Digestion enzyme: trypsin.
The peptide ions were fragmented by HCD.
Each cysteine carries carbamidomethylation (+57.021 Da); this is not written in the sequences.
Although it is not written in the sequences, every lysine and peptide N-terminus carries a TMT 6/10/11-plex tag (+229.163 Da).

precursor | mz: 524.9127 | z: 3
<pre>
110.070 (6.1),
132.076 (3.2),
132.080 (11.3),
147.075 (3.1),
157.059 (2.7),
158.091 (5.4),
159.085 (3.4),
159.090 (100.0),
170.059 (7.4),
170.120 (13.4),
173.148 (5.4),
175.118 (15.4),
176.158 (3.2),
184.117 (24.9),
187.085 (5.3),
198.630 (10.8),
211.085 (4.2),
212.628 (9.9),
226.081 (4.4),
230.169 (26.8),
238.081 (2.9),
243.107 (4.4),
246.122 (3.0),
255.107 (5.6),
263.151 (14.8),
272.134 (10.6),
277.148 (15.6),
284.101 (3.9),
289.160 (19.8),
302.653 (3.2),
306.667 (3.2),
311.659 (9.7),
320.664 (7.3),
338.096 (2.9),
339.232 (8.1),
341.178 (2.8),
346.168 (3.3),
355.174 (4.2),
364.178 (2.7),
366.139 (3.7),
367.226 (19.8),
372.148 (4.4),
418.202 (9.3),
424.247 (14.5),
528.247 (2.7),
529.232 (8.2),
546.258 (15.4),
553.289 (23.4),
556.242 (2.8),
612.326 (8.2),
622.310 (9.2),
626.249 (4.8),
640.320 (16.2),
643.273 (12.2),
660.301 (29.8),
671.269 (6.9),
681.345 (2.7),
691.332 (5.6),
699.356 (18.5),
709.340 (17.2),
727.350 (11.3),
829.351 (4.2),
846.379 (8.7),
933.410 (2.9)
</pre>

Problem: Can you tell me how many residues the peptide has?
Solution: It contains 11 residues.

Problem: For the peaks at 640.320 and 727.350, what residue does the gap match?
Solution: That is a gap of 87.030, so it matches serine (S) (residue mass 87.032).

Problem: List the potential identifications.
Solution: HGESSWNQENR
Estimated confidence: confident

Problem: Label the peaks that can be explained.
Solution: 110.070 = immonium H; 158.091 = y1-NH3; 159.090 = immonium W; 175.118 = y1; 184.117 = b1^2; 212.628 = b2^2; 230.169 = intact tag; 243.107 = NQ internal; 272.134 = y2-NH3; 277.148 = b3^2; 289.160 = y2; 311.659 = b4-H2O^2; 320.664 = b4^2; 339.232 = a1; 355.174 = b5-H2O^2; 364.178 = b5^2; 367.226 = b1; 372.148 = NQE internal; 418.202 = y3; 424.247 = b2; 528.247 = y4-H2O; 529.232 = y4-NH3; 546.258 = y4; 553.289 = b3; 612.326 = a4; 622.310 = b4-H2O; 640.320 = b4; 643.273 = y5-NH3; 660.301 = y5; 699.356 = a5; 709.340 = b5-H2O; 727.350 = b5; 829.351 = y6-NH3; 846.379 = y6; 933.410 = y7

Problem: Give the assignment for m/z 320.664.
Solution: At m/z 320.664 the ion is b4^2, which denotes the first 4 residues (HGES), charge 2+.